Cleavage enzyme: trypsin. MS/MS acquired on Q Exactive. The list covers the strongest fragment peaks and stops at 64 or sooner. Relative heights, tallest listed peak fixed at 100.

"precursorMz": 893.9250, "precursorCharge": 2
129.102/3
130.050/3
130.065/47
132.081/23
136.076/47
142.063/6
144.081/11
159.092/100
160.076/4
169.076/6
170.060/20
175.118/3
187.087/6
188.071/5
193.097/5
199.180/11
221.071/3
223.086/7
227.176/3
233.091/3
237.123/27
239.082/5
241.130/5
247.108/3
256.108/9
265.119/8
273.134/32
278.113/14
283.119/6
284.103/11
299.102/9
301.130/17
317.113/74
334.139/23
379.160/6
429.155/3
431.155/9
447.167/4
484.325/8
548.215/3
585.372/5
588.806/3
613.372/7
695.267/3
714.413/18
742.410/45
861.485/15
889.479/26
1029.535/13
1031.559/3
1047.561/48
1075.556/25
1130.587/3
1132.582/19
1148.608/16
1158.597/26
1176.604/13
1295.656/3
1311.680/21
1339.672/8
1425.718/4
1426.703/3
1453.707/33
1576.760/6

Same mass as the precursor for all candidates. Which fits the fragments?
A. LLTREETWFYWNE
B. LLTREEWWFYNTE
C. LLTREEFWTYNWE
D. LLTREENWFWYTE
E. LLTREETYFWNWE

Candidate C.

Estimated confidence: 99%
Identified fragments:
130.05 y1-H2O
136.08 Imm-Y
159.09 Imm-W
199.18 a2
227.18 b2
237.12 int(TY-CO)
247.11 int(TY-H2O)
265.12 int(TY)
273.13 int(NW-CO)
278.11 int(YN)
301.13 int(NW)
334.14 y2
379.16 int(TYN)
431.16 y3-NH3
484.33 b4
585.37 a5
588.81 b9^2+
613.37 b5
695.27 y5-NH3
714.41 a6
742.41 b6
861.49 a7
889.48 b7
1047.56 a8
1075.56 b8
1148.61 a9
1158.60 b9-H2O
1176.60 b9
1311.68 a10
1339.67 b10
1425.72 a11
1453.71 b11